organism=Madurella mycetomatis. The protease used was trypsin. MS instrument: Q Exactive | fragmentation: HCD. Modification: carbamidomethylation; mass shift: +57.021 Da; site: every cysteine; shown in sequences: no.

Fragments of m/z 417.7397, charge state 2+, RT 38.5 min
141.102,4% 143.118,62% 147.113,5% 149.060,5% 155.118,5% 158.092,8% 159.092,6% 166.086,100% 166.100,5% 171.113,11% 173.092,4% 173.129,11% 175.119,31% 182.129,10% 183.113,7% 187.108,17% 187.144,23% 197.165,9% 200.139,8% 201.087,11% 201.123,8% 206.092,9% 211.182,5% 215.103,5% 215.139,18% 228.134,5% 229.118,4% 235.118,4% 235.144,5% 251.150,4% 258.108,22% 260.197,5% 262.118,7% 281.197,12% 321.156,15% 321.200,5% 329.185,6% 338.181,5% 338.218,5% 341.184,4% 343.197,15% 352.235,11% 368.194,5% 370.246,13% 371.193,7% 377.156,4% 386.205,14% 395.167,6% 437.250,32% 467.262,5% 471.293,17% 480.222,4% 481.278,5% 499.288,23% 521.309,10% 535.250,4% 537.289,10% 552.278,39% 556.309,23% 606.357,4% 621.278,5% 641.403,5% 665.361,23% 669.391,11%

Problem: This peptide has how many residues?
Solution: Length: 8 residues.

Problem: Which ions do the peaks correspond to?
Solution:
166.086  y1
171.113  b2
370.246  b4
499.288  b5
556.309  b6
669.391  b7
281.197  b3-18
352.235  b4-18
481.278  b5-18
143.118  a2
471.293  a5
641.403  a7
258.108  int AEG
371.193  int AEGI
386.205  int KAEG

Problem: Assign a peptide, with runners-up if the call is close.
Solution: GLKAEGIF (good)

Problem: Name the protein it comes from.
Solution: Mitochondrial outer membrane protein porin (MMYC01_203159, A0A175VWW7), residues 93 to 100.

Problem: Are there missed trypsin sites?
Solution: 1: after K3.

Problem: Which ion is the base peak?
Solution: The peak at m/z 166.086 is the ion y1, which here means the last residue (F), charge 1+.